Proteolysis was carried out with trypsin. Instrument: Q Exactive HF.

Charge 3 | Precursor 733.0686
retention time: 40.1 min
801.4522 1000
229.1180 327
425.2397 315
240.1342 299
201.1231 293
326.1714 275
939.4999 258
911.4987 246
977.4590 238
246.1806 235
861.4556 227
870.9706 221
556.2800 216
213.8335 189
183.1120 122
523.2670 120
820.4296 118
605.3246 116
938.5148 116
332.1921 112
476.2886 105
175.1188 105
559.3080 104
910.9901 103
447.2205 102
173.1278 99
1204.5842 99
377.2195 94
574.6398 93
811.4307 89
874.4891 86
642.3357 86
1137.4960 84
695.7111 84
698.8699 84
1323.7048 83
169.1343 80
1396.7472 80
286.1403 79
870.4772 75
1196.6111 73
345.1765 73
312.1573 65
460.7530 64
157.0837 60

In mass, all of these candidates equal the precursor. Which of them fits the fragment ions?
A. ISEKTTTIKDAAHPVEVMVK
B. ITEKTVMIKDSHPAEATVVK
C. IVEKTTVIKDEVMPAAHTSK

Answer: A

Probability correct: 0.99
Matched peaks: 246.1806 [y2]; 377.2195 [y3]; 476.2886 [y4]; 801.4522 [y7]; 938.5148 [y8]; 1323.7048 [y12]; 870.4772 [y16(2+)]; 201.1231 [b2]; 559.3080 [b5]; 874.4891 [b8]; 1396.7472 [b13]; 698.8699 [b13(2+)]; 861.4556 [b16(2+)]; 910.9901 [b17(2+)]; 460.7530 [y8-H2O(2+)]; 811.4307 [y15-NH3(2+)]; 183.1120 [b2-H2O]; 312.1573 [b3-H2O]; 173.1278 [a2]; 229.1180 [internal VE]; 326.1714 [internal PVE]; 345.1765 [internal SEK]; 425.2397 [internal PVEV]; 556.2800 [internal PVEVM]